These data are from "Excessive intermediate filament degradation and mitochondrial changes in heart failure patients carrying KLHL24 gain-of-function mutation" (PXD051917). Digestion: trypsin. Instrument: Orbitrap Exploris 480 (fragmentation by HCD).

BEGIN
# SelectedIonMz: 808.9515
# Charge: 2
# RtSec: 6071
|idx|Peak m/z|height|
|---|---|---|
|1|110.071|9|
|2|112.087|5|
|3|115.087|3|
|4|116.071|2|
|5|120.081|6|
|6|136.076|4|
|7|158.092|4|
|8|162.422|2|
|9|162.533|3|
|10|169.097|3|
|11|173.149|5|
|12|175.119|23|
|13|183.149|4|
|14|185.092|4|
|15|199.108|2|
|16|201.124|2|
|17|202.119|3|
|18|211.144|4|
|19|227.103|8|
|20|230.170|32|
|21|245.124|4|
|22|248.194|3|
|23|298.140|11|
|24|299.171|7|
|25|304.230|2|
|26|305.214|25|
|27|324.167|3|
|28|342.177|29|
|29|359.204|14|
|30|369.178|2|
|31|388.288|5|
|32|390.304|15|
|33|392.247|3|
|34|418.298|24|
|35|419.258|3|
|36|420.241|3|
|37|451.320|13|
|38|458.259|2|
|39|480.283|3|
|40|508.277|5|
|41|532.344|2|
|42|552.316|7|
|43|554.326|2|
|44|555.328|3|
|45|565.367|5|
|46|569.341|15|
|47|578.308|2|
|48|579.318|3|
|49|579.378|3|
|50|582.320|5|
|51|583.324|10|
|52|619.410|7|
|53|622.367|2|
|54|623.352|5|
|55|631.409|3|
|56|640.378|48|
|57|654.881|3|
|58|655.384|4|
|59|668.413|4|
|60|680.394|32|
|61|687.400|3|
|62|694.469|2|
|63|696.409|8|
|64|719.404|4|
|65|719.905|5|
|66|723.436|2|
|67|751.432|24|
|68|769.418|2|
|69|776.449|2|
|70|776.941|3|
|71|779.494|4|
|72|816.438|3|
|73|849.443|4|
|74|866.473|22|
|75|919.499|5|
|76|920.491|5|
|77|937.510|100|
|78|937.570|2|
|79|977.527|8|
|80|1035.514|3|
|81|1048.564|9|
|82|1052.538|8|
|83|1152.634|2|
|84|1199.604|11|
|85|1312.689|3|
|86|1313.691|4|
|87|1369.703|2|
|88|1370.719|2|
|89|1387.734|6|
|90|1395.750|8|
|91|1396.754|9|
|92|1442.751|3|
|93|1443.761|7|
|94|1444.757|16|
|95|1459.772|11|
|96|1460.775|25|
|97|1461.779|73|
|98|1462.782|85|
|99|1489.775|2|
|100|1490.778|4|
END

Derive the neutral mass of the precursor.
Take the m/z, subtract 1.00728, multiply what remains by 2, and you get 1615.888 Da.

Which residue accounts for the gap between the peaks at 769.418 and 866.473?
With a residue mass of 97.053, proline (P) matches the gap of 97.055.

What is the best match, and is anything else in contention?
(+304.21)-LFDAPEAPLPSR [firm]

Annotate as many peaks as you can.
175.119 → y(1)
359.204 → y(3)
569.341 → y(5)
640.378 → y(6)
769.418 → y(7)
866.473 → y(8)
937.510 → y(9)
1052.538 → y(10)
1199.604 → y(11)
418.298 → b(1)
565.367 → b(2)
680.394 → b(3)
751.432 → b(4)
977.527 → b(6)
1048.564 → b(7)
158.092 → y(1)-NH3
245.124 → y(2)-NH3
342.177 → y(3)-NH3
552.316 → y(5)-NH3
622.367 → y(6)-H2O
623.352 → y(6)-NH3
849.443 → y(8)-NH3
919.499 → y(9)-H2O
920.491 → y(9)-NH3
1035.514 → y(10)-NH3
390.304 → a(1)
723.436 → a(4)
169.097 → internal AP
183.149 → internal PL-CO
185.092 → internal PS
199.108 → internal PE-CO
211.144 → internal PL
227.103 → internal PE
298.140 → internal APE
369.178 → internal APEA
508.277 → internal PEAPL
112.087 → imm(R-NH3)
120.081 → imm(F)
305.214 → whole tag

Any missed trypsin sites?
There are none.